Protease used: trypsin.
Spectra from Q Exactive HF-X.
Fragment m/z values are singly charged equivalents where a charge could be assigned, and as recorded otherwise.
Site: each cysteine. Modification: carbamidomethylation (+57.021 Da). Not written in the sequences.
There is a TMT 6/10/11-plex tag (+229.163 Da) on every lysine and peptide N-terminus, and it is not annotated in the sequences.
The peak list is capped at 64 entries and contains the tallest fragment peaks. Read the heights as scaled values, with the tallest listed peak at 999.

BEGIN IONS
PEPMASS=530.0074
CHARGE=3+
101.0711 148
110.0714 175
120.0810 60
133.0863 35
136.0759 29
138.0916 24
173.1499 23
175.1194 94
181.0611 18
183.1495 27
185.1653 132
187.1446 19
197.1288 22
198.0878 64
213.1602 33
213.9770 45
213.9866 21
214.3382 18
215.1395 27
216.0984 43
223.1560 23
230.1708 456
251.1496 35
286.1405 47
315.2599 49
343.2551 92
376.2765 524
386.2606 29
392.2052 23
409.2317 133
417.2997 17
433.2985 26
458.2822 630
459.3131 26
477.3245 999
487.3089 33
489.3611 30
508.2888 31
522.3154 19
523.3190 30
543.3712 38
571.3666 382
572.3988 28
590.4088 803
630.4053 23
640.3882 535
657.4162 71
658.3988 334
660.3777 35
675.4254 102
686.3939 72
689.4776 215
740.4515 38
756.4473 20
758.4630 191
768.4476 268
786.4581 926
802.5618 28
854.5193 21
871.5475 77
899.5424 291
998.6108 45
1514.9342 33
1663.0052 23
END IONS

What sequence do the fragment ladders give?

Neutral mass 1587.000 Da (precursor m/z 530.0074, 3+).

y ladder as read from the C-terminus, with water plus a proton (19.018) as the base:
y1 376.2765: +357.2587 = K(+229.16)
y2 477.3245: +101.0480 = T
y3 590.4088: +113.0843 = L/I
y4 689.4776: +99.0688 = V
y5 802.5618: +113.0842 = L/I
Spacing between the final y ion and MH+: 785.45 = an unread stretch

b ions read from the N-terminal end; the starting point is a proton (1.007):
b1 343.2551: +342.2478 = L/I with the terminal +229.16
b2 458.2822: +115.0271 = D
b3 571.3666: +113.0844 = L/I
b4 658.3988: +87.0322 = S
b5 786.4581: +128.0593 = Q
b6 899.5424: +113.0843 = L/I
b7 998.6108: +99.0684 = V
Subtracting water and the last b ion from MH+: 571.39 = an unread stretch

The peptide that matches is IDISQLVITK, with a calculated mass of 1587.001 Da. Caveat: nothing in these steps tells L from I.

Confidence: 99%
Fragment ions: imm(Q) at 101.0711 | LV-28 internal at 185.1653 | IT-28 internal at 187.1446 | IT-18 internal at 197.1288 | SQ-18 internal at 198.0878 | LV internal at 213.1602 | IT internal at 215.1395 | SQ internal at 216.0984 | cleaved tag at 230.1708 | a1 at 315.2599 | b1 at 343.2551 | y1 at 376.2765 | b2 at 458.2822 | y2-18 at 459.3131 | y2 at 477.3245 | a3 at 543.3712 | b3 at 571.3666 | y3-18 at 572.3988 | y3 at 590.4088 | a4 at 630.4053 | b4-18 at 640.3882 | b4 at 658.3988 | y4 at 689.4776 | a5 at 758.4630 | b5-18 at 768.4476 | b5 at 786.4581 | y5 at 802.5618 | a6 at 871.5475 | b6 at 899.5424 | b7 at 998.6108